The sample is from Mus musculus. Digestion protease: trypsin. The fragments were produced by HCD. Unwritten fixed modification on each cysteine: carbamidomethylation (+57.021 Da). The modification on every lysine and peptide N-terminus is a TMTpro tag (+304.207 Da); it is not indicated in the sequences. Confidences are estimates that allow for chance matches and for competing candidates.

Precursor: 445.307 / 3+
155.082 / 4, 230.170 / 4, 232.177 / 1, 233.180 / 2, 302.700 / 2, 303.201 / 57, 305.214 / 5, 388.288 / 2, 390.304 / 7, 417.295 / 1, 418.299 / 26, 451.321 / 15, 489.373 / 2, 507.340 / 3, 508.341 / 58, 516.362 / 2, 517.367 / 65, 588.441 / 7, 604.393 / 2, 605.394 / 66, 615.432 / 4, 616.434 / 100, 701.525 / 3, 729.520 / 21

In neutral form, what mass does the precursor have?
By the relation M = (m/z − 1.00728) × 3, M is 1332.899 Da.

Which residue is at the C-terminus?
The residue is lysine (K).

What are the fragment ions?
y1 451.321, y2 508.341, y3 605.394, y3²⁺ 303.201, b1 418.299, b2 517.367, b3 616.434, b4 729.520, a1 390.304, a2 489.373, a3 588.441, a4 701.525, PG internal 155.082, intact tag 305.214

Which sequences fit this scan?
IVVIPGK, 0.98

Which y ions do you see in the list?
y1, y2 and y3.

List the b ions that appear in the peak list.
b1, b2, b3 and b4.

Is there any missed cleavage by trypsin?
No, none.

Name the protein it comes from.
Histone-arginine methyltransferase CARM1 (Carm1, Q9WVG6), residues 236 to 242.